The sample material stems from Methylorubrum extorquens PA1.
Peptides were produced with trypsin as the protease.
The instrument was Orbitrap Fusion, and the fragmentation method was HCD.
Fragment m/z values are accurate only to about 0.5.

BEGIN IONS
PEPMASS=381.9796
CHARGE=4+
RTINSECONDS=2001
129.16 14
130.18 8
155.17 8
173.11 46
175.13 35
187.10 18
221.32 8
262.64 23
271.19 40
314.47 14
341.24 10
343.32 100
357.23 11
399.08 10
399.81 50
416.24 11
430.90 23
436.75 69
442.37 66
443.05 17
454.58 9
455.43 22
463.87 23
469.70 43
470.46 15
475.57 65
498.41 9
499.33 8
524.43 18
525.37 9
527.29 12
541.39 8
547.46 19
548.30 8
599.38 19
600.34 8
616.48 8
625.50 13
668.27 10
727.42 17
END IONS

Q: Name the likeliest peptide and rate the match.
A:
- TVRIEQIGSPIRR (99%)

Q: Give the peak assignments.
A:
173.11  a2
175.13  y1
271.19  y4(2+)
343.32  y6(2+)
357.23  b3
399.81  y7(2+)
442.37  y11(3+) or a4
463.87  y8(2+)
475.57  y12(3+)
524.43  y4-17
525.37  y4-17 M+1
541.39  y4
599.38  b5
600.34  b5 M+1
727.42  b6